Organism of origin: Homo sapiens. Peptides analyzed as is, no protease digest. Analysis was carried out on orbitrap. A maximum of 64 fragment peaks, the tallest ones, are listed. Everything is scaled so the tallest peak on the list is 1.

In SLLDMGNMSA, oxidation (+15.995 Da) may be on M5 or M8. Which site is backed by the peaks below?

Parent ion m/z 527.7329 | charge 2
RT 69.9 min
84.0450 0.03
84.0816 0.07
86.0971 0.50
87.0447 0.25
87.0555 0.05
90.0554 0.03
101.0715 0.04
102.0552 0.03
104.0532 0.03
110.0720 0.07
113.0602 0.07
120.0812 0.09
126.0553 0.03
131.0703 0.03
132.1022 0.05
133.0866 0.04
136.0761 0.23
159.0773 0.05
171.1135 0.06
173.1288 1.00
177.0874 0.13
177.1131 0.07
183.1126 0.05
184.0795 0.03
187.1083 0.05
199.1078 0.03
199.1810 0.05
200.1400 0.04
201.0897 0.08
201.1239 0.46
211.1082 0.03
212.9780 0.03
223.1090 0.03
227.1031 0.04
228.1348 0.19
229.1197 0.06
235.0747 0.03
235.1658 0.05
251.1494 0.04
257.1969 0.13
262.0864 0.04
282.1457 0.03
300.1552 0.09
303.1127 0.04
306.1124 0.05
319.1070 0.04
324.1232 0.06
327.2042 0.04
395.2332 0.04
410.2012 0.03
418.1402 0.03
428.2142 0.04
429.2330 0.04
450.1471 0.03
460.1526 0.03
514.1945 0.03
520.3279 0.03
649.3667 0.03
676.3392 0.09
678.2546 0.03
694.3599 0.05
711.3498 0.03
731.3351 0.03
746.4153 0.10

The fragment evidence, y3 at 324.1232 and b7 at 731.3351, agrees with M8 but not with M5. The modification is located at M8, i.e. SLLDMGNM(+15.99)SA.

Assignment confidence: firm, 98%
Ions assigned: immonium L/I at 86.10, immonium N at 87.06, y1 at 90.06, immonium M at 104.05, y2-H2O at 159.08, a2 at 173.13, y2 at 177.09, b2-H2O at 183.11, b2 at 201.12, int. LD at 229.12, int. M(+15.99)S at 235.07, int. NM(+15.99) at 262.09, int. MGN at 303.11, y3-H2O at 306.11, int. GNM(+15.99) at 319.11, y3 at 324.12, int. DMGN at 418.14, b4 at 429.23, int. MGNM(+15.99) at 450.15, b7 at 731.34